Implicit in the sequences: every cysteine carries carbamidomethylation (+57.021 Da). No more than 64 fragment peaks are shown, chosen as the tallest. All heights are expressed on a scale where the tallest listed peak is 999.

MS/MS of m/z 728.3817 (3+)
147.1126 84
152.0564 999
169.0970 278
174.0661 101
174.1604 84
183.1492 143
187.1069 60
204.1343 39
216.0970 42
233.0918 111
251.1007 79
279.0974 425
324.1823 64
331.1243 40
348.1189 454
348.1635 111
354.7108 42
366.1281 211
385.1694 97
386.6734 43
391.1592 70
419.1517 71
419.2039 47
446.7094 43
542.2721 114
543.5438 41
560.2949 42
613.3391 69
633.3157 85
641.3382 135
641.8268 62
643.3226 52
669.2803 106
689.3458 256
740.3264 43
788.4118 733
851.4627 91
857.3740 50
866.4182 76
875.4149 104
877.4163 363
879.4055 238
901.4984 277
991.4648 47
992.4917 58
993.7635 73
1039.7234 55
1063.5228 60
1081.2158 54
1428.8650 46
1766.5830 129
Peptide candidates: {"VDGNRVPITDNTIVEQS(fo)LGK": 0.40}
Observed mass: 2182.123 Da
What each peak is: {"147.1126": "y1", "187.1069": "a2", "204.1343": "y2", "331.1243": "internal TDN", "542.2721": "b5", "560.2949": "y5", "613.3391": "a6", "633.3157": "b12-NH3²⁺", "641.3382": "b6", "641.8268": "b12²⁺", "689.3458": "y6", "788.4118": "y7", "851.4627": "b8", "901.4984": "y8"}

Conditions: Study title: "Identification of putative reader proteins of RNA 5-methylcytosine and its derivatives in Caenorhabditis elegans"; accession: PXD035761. Sample from Caenorhabditis elegans. Experimental condition: material: whole worm lysate, RNA bait pulldown; time: gravid adult; medium: NGM plates with E. coli HB101. Proteins were subjected to digestion with trypsin. MS instrument: Q Exactive. Multiply charged fragments may be listed at their singly charged m/z, since the data were charge-deconvoluted.